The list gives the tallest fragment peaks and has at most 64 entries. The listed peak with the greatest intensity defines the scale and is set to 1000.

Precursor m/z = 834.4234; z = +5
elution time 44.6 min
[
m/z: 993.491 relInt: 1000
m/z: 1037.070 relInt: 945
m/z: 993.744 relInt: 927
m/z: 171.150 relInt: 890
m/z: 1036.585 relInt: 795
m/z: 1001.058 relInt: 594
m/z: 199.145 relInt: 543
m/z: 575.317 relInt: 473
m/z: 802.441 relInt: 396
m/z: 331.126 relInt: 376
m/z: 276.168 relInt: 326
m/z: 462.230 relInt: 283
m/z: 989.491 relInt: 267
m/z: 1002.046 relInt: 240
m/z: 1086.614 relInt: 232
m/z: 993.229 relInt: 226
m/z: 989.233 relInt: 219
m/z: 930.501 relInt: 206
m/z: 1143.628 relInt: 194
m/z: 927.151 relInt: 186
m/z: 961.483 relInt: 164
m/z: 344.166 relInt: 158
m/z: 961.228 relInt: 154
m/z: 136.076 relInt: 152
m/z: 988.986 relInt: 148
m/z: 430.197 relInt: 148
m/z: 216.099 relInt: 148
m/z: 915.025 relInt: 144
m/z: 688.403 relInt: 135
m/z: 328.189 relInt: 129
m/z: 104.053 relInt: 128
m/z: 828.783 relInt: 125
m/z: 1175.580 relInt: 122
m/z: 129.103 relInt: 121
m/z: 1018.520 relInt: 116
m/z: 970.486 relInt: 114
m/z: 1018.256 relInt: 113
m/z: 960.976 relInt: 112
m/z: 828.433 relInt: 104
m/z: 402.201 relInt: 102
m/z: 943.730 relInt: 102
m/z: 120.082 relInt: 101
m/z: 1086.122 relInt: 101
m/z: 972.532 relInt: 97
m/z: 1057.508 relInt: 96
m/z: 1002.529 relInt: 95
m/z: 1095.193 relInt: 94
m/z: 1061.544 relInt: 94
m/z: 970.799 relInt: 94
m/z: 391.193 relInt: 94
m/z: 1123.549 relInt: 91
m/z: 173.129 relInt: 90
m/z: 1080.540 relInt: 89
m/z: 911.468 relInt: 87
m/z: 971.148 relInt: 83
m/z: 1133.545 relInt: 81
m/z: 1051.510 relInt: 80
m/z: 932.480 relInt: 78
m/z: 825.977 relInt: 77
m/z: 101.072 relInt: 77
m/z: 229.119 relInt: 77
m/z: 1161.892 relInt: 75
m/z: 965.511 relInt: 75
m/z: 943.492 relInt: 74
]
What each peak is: a2 (171.15), b2 (199.15), y5 (575.32), y7 (802.44), y2 (276.17), y4 (462.23), y8 (930.50), Imm-Y (136.08), y6 (688.40), b3 (328.19), Imm-M (104.05), y10 (1175.58), y9 (1061.54), y3 (391.19), Imm-Q (101.07)
Top candidate: VVEAEAEVPRAMAEALRQGKLGVM[Oxidation]DYYNMQNLLADTR (45%); or VVEAEAEVPRAM[Oxidation]AEALRQGKLGVMDYYNMQNLLADTR (40%)
The peaks do not settle the modification site.
Neutral mass: 4167.081 Da

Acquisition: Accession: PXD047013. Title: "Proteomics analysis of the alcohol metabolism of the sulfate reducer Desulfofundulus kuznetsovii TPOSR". The sample was sourced from Desulfofundulus sp. TPOSR. Digested with trypsin. Spectra from Orbitrap Exploris 480, fragmentation method HCD.